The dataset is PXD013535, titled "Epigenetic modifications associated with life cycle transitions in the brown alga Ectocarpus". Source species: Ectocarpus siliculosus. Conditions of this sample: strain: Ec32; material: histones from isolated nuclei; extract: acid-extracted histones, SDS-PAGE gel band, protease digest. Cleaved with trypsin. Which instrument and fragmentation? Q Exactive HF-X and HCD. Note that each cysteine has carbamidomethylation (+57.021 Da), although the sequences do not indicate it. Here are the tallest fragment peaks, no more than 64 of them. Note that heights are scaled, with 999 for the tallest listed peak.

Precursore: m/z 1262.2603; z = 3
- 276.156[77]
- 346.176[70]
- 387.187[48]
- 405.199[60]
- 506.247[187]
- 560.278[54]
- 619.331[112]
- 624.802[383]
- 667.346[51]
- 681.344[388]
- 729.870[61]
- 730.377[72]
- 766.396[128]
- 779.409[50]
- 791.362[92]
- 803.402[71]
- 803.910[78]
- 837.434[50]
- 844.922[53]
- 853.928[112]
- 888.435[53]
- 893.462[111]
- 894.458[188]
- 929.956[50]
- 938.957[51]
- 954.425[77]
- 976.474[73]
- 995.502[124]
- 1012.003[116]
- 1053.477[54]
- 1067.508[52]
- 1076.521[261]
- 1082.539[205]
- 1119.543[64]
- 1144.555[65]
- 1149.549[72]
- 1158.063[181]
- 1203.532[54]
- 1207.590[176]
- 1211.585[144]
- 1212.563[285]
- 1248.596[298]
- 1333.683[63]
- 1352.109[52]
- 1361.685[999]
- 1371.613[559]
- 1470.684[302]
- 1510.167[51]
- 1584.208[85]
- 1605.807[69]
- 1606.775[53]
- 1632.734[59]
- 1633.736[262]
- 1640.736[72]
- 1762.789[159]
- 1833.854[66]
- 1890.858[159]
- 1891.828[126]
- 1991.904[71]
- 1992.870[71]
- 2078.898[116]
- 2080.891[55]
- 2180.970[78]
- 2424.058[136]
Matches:
- VPTSHTRNPEEIPFTSTGAEYVCESTGAFLTEEK [0.99]
Mods: only the fixed ones | Elemental formula: C164H250N42O59S | Calculated monoisotopic mass: 3783.7574 Da | Cleavages seen: 25 of 33 | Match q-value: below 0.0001 | Source protein: Glyceraldehyde-3-phosphate dehydrogenase (GAP, D7FSU9) | Protein positions: 115-148 | Species: Ectocarpus siliculosus
Peak identities:
ion	m/z
y2	276.156
int PFT	346.176
y3-H2O	387.187
y3	405.199
y4	506.247
b10²⁺	560.278
y5	619.331
b11²⁺	624.802
b12²⁺	681.344
b13²⁺	729.870
b13²⁺+i	730.377
y6	766.396
b7	779.409
b14²⁺	803.402
b14²⁺+i	803.910
y7	837.434
b15-H2O²⁺	844.922
b15²⁺	853.928
b16-H2O²⁺	888.435
b8	893.462
y8	894.458
b17-H2O²⁺	938.957
b18²⁺	976.474
y9	995.502
b19²⁺	1012.003
b20-H2O²⁺	1067.508
b20²⁺	1076.521
y10	1082.539
b10	1119.543
b21-NH3²⁺	1149.549
b21²⁺	1158.063
y22-H2O²⁺	1203.532
b22²⁺	1207.590
y11	1211.585
y22²⁺	1212.563
b11	1248.596
a12	1333.683
b24²⁺	1352.109
b12	1361.685
y12	1371.613
y13	1470.684
b28²⁺	1510.167
b14	1605.807
y14	1633.736
y15	1762.789
y16	1833.854
y17	1890.858
y18	1991.904
y19	2078.898
y22	2424.058